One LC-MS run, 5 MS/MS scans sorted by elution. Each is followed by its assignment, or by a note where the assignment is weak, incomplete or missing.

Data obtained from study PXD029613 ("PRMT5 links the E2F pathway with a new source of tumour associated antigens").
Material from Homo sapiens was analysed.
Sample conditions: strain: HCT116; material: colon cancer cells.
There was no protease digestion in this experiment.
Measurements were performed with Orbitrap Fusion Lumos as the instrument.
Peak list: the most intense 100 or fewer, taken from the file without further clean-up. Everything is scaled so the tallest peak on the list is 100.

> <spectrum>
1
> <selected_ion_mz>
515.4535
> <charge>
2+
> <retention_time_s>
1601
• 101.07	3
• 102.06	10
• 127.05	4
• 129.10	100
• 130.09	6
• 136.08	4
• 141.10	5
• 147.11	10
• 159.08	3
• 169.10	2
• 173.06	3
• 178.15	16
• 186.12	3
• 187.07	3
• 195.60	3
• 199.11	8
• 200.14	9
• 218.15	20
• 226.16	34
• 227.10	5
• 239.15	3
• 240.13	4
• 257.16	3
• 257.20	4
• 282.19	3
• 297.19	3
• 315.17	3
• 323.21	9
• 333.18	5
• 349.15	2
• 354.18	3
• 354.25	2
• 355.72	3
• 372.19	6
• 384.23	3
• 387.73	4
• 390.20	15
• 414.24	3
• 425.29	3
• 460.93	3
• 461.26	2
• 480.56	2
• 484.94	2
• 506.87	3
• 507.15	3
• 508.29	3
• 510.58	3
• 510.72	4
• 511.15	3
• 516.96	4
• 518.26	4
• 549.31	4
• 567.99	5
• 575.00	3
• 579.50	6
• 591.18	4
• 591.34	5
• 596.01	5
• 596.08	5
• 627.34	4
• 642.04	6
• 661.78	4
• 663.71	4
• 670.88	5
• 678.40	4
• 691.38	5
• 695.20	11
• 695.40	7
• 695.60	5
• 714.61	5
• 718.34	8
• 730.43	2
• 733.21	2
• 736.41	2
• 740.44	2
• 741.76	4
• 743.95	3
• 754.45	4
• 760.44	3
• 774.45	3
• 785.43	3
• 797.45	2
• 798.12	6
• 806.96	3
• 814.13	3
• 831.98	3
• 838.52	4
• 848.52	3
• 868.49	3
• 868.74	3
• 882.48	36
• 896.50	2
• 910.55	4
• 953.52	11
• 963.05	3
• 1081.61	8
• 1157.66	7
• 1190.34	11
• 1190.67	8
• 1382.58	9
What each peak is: -
Ranked matches: not identified
Observed mass: 1028.892 Da

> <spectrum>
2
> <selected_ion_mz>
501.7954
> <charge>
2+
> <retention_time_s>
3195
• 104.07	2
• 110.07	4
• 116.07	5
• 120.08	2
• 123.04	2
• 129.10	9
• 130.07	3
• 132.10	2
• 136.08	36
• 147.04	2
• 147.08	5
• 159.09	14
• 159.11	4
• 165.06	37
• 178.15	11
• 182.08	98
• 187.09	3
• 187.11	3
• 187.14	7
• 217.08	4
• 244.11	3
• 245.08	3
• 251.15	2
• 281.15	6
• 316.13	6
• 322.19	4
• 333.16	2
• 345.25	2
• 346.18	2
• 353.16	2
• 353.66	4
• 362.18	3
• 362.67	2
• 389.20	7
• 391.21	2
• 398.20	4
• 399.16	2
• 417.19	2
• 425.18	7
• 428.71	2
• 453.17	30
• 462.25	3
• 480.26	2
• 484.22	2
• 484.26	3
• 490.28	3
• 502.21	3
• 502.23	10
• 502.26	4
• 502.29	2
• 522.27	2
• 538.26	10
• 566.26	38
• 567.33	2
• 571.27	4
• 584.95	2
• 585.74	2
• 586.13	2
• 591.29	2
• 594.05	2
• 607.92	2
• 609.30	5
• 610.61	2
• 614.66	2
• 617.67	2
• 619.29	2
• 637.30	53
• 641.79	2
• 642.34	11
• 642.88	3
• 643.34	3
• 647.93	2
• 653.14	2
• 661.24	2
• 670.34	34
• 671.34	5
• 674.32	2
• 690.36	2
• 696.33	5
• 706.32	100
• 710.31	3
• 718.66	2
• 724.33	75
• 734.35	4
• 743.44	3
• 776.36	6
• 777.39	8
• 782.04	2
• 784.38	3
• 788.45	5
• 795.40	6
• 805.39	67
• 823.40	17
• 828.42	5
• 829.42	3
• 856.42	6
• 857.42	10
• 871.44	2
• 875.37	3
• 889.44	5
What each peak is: -
Ranked matches: not identified
Observed mass: 1001.576 Da
Some peaks fit a peptide that may have been co-isolated: DEAHLASVY, charge 2, m/z 502.74; its peaks: 182.08: y1, 245.08: b2, 281.15: y2, 453.17: b4, 566.26: b5, 637.30: b6, 724.33: b7, 823.40: b8, 889.44: y8

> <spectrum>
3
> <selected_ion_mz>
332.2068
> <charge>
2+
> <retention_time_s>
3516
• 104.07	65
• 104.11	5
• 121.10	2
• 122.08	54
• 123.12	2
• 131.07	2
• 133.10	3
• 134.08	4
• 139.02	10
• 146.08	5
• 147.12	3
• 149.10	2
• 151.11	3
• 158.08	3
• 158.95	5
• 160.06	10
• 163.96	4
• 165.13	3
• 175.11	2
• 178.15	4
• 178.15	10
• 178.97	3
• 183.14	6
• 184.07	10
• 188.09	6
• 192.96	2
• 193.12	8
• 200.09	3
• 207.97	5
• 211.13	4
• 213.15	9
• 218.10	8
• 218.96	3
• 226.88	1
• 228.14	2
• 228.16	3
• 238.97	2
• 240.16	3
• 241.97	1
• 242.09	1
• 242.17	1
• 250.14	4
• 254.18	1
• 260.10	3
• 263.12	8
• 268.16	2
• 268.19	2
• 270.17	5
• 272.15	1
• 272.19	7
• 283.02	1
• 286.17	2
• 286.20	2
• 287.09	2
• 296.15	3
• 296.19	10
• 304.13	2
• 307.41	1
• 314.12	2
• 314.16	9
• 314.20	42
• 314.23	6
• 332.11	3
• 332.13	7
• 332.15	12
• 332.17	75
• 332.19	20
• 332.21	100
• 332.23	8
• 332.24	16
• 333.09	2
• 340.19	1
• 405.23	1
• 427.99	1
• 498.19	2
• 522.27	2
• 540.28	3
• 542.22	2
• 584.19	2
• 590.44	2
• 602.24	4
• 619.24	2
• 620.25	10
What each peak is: -
Ranked matches: no reliable match
Observed mass: 662.399 Da

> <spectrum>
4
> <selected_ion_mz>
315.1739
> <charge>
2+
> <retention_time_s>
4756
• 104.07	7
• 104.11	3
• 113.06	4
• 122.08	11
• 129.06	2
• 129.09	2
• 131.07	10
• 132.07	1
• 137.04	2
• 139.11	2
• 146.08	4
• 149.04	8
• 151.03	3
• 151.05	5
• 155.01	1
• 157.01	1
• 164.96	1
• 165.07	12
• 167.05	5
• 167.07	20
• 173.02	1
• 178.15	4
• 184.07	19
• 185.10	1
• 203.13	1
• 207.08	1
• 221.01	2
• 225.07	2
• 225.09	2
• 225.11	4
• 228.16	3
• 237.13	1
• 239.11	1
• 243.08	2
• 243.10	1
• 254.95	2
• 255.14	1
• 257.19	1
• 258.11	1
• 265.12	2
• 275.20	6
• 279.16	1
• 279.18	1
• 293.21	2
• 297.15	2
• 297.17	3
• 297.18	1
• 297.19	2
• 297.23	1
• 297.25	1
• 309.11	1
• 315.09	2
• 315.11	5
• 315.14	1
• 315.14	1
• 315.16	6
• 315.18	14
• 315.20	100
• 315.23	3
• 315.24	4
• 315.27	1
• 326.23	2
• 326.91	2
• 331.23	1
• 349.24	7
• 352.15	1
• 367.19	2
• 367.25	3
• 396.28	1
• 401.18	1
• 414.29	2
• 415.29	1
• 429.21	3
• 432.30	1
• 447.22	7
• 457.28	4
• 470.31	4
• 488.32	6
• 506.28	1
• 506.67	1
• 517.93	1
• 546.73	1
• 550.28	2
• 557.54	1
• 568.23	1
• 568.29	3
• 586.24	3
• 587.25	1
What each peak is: -
Ranked matches: unassigned
Observed mass: 628.333 Da

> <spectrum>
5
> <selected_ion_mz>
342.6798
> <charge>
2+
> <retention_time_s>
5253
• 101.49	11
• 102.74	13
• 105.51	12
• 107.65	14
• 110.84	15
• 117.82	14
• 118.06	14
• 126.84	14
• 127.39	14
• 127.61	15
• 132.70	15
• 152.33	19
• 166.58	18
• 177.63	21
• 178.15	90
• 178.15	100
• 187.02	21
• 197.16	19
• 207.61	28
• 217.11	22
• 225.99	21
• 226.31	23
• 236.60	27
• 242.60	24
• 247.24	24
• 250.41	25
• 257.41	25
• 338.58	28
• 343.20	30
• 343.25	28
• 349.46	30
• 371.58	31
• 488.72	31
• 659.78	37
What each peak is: -
Ranked matches: none found
Observed mass: 683.345 Da